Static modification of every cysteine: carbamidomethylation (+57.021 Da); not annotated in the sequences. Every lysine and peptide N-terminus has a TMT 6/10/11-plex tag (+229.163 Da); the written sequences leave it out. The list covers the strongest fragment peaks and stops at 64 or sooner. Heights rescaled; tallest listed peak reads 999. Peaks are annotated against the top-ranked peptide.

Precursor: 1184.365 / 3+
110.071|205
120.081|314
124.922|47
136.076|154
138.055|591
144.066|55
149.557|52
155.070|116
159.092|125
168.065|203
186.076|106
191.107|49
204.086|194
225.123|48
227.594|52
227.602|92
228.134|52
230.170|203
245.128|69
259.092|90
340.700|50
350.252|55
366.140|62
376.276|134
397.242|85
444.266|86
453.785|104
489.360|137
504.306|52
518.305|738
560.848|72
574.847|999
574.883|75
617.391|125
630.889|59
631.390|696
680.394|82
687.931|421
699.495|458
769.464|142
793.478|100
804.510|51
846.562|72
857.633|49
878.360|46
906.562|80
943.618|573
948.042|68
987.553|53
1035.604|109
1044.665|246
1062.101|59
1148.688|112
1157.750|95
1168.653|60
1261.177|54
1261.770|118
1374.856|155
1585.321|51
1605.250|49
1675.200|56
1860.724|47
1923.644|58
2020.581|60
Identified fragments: 376.276 is y1 +K, 489.360 is y2 +L, 699.495 is y4 +PL, 350.252 is y4++, 846.562 is y5 +F, 943.618 is y6 +P, 1044.665 is y7 +T, 1157.750 is y8 +L, 444.266 is b2 +VD, 680.394 is b4 +VH, 340.700 is b4++, 793.478 is b5 +L, 397.242 is b5++, 906.562 is b6 +L, 453.785 is b6++, 1035.604 is b7 +E, 518.305 is b7++, 1148.688 is b8 +L, 574.847 is b8++, 1261.770 is b9 +L, 631.390 is b9++, 1374.856 is b10 +L, 687.931 is b10++, 769.464 is b11++ +Y, 948.042 is b14++ +VEE, 1062.101 is b16++ +LD, 245.128 is internal PF, 259.092 is internal EE, 110.071 is immonium H, 120.081 is immonium F, 136.076 is immonium Y, 230.170 is cleaved tag
Sequence: VDVHLLELLLYVEELDASLLTPFPLLK - very high
Modified residues: only the fixed ones
Molecular formula: C164[13C]8H278N32[15N]2O45
Calculated mass: 3550.0719 Da
Matched intensity: 71%
Backbone bonds with an ion: 18 of 26
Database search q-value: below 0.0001
Protein: Glutathione S-transferase A2 (Gsta2, P10648)
Protein's organism: Mus musculus
Measured neutral mass: 3550.073 Da
Residues whose order the peaks leave open: V1-D2, V3-H4, V12-E14, L15-D16, A17-L19, P24-L25

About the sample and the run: The sample is from Mus musculus. The sample: strain: C57BL/6N; sex: male and female mixed in TMT set. The digestion used trypsin. Mass spectrometer: Orbitrap Exploris 240. Fragmentation method: HCD.